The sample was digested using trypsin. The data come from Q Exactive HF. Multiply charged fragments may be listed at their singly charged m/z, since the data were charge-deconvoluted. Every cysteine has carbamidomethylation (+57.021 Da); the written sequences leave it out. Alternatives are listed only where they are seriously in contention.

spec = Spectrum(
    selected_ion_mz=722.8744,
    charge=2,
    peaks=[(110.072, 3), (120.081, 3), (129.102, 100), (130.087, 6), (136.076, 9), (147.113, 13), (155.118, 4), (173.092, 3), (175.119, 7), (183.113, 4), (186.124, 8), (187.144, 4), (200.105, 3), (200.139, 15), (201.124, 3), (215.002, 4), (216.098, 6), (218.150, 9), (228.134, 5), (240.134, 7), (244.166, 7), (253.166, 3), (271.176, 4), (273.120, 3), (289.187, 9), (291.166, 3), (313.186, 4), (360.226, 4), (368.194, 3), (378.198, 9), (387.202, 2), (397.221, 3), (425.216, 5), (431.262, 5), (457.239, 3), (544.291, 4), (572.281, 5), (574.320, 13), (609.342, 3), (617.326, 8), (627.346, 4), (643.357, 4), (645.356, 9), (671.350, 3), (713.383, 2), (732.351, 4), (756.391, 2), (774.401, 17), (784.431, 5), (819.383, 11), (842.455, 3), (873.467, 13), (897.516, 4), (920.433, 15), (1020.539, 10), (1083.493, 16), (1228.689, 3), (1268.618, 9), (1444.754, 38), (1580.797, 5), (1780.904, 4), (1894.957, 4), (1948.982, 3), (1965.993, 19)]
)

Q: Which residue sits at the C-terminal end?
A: The residue is lysine (K).

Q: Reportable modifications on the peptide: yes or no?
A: Yes. Modification entry: cyclisation to pyroglutamate on the N-terminus.

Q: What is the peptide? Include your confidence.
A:
* [-17.0265]-QKGGAFVEAPVSGSK (99%)

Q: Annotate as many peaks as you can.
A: 120.081 = immonium F; 129.102 = y1-H2O; 130.087 = y1-NH3; 147.113 = y1; 240.134 = b2; 291.166 = y3; 378.198 = y4; 397.221 = a5; 425.216 = b5; 544.291 = a6; 572.281 = b6; 574.320 = y6; 627.346 = y7-H2O; 643.357 = a7; 645.356 = y7; 671.350 = b7; 756.391 = y8-H2O; 774.401 = y8; 873.467 = y9; 1020.539 = y10

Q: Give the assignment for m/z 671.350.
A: m/z 671.350 represents b7, namely the first 7 residues (QKGGAFV), charge 1+.

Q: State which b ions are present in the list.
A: b2, b5, b6 and b7.

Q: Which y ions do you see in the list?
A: y1, y3, y4, y6, y7, y8, y9 and y10.